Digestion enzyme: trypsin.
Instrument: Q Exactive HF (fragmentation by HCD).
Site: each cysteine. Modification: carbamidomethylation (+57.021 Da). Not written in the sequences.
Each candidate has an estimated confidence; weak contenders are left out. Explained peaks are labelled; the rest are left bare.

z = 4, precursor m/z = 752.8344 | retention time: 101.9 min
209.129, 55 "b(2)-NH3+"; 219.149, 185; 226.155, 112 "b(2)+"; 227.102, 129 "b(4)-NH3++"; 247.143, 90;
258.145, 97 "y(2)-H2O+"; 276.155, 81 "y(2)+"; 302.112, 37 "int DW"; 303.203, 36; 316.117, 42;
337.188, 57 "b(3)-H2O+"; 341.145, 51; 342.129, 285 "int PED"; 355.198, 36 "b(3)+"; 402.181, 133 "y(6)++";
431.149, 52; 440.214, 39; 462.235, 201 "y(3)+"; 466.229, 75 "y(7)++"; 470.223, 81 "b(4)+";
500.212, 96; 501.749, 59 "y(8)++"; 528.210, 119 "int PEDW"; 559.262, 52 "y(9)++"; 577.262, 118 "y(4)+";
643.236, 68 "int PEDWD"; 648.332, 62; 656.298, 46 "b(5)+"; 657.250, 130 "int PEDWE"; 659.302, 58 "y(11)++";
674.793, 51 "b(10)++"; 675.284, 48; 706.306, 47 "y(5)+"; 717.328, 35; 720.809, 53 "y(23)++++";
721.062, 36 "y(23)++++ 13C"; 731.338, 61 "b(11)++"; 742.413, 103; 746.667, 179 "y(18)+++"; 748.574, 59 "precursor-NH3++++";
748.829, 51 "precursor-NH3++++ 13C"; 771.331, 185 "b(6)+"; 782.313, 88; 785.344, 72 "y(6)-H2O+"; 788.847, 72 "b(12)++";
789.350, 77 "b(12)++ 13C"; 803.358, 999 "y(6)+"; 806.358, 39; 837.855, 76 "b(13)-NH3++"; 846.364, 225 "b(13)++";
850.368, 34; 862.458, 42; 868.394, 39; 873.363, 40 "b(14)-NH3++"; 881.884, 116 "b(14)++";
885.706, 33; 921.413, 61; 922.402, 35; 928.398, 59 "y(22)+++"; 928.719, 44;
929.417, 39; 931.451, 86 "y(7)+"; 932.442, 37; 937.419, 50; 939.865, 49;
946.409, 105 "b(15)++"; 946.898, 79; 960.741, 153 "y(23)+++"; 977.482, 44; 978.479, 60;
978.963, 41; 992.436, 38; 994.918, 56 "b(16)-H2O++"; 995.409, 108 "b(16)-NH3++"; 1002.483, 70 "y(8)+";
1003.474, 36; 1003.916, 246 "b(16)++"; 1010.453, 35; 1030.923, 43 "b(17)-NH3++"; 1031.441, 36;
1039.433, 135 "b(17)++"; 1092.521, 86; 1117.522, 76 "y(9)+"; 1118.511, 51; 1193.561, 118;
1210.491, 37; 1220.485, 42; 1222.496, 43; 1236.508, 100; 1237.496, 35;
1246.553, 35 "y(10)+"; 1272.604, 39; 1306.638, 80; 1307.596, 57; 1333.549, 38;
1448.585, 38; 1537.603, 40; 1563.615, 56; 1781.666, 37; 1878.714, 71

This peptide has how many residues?
Its length is 24 residues.

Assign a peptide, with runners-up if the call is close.
KPEDWDEREYIDDAEDAKPEDWEK, high